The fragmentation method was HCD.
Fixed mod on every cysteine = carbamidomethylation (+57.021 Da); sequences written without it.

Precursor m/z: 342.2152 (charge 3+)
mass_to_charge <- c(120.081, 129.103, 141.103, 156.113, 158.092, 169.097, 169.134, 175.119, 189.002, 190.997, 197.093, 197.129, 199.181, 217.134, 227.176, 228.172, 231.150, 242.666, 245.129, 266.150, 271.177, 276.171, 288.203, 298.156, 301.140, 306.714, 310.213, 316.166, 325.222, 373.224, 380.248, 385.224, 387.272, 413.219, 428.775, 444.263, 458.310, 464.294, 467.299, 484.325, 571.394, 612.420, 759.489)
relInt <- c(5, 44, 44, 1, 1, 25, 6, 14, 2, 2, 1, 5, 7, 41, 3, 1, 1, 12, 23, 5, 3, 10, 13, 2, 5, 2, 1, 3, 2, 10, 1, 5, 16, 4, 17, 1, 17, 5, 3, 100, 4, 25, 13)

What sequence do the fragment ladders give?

The precursor ion at m/z 342.2152 carries charge 3+, so its neutral mass is 1023.624 Da.

The y ladder begins at 19.018 (water plus a proton) and is read from the C-terminus:
y1 175.119: +156.101 = R
y2 288.203: +113.084 = L/I
y3 387.272: +99.069 = V
y4 484.325: +97.053 = P
y5 612.420: +128.095 = K
y6 759.489: +147.069 = F
Whole peptide (MH+) minus the last y ion: 265.14 = maybe H + K; order not shown

b-ion series, N-terminus onward, starting at 1.007 (a proton):
b2 169.097: +168.090 = maybe A + P; order not shown
b3 266.150: +97.053 = P
b4 413.219: +147.069 = F

Partial sequence: (168.090 Da)PFKPVLR. L = Leu or Ile.

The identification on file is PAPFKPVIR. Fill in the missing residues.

PA accounts for the 168.090 gap (calc. 168.090).
Peptide mass: 1023.623 Da (calculated).

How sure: 99%
Fragment ions: 120.081: immonium F, 141.103: a2, 158.092: y1-NH3, 169.097: b2, 169.134: internal-PV-CO, 175.119: y1, 197.129: internal-PV, 217.134: internal-PF-CO, 242.666: y4^2, 245.129: internal-PF, 266.150: b3, 271.177: y2-NH3, 276.171: internal-FK, 288.203: y2, 306.714: y5^2, 310.213: internal-PVI, 316.166: internal-APF, 325.222: internal-KPV, 373.224: internal-PFK, 380.248: y6^2, 385.224: a4, 387.272: y3, 413.219: b4, 428.775: y7^2, 444.263: internal-APFK, 464.294: y8^2, 467.299: y4-NH3, 484.325: y4, 612.420: y5, 759.489: y6